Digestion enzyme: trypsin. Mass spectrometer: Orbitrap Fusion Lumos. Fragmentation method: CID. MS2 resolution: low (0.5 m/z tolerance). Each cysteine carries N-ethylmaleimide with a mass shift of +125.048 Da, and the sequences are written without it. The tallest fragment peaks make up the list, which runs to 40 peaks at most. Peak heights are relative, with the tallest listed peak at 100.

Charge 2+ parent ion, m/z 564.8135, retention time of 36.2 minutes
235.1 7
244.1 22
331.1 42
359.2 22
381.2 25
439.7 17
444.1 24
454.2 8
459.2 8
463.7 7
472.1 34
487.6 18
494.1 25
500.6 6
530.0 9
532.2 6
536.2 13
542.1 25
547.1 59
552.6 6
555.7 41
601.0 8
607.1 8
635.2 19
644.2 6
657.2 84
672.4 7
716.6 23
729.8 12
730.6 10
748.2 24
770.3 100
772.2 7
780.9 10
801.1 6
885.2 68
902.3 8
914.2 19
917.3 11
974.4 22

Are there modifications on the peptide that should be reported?
No modifications to list.

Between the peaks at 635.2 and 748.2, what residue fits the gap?
They sit 113.0 apart, and that matches leucine or isoleucine (L/I) (residue mass 113.1).

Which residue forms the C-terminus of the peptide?
That is lysine (K).

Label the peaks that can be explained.
y2 +PK	244.1
y3 +H	381.2
y4 +L	494.1
y5 +Y	657.2
y6 +L	770.3
y7 +F	917.3
y7^2	459.2
y8 +G	974.4
y8^2	487.6
y9^2 +P	536.2
b4	359.2
b5 +L	472.1
b6 +Y	635.2
b7 +L	748.2
b8 +H	885.2
b5-H2O	454.2
a4	331.1
a5	444.1
a6	607.1
parent-H2O^2	555.7

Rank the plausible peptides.
  GPGFLYLHPK (0.99)

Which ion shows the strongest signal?
It is y6 at m/z 770.3: the last 6 residues (LYLHPK), charge 1+.